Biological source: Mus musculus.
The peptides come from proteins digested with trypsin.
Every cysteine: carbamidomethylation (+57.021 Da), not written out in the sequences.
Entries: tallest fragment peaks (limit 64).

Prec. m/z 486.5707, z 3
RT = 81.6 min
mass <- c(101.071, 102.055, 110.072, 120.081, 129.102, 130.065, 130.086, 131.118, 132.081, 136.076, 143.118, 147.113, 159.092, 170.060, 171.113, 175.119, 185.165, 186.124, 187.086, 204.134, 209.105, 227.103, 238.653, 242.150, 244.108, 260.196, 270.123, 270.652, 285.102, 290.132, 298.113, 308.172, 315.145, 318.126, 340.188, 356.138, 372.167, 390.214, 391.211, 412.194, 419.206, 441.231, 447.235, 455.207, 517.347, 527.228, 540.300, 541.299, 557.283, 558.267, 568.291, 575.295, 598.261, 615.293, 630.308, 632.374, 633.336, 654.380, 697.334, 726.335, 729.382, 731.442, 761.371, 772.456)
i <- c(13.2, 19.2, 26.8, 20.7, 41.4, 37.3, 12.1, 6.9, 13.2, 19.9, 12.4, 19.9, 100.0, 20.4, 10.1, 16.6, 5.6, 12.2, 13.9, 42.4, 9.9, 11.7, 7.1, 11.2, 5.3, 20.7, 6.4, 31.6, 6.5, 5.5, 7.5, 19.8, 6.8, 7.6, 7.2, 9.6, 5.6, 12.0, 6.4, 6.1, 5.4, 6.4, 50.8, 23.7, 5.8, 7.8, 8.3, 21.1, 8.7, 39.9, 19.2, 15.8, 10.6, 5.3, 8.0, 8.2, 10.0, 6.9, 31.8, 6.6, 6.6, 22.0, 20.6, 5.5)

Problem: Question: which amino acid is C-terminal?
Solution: The residue is lysine (K).

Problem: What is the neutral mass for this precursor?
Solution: The calculation (m/z − 1.00728) × 3 returns 1456.690 Da.

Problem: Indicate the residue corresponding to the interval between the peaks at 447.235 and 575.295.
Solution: The difference is 128.060, which corresponds to glutamine (Q), residue mass 128.059.

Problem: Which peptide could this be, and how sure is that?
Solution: VAHM[Oxidation]IEWQGWGK
Confidence: 99%

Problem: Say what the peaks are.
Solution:
- Q immonium, 101.071
- E immonium, 102.055
- H immonium, 110.072
- y_1-H2O, 129.102
- y_1-NH3, 130.086
- a_2, 143.118
- y_1, 147.113
- W immonium, 159.092
- b_2, 171.113
- y_2-H2O, 186.124
- y_2, 204.134
- AH internal, 209.105
- GW internal, 244.108
- HM[Oxidation] internal, 285.102
- b_3, 308.172
- WQ internal, 315.145
- AHM[Oxidation] internal, 356.138
- WQG internal, 372.167
- y_3, 390.214
- b_4-CH4SO, 391.211
- y_4, 447.235
- b_4, 455.207
- HM[Oxidation]IE internal, 527.228
- a_5, 540.300
- y_5-NH3, 558.267
- b_5, 568.291
- y_5, 575.295
- b_6-CH4SO, 633.336
- b_6, 697.334
- y_6, 761.371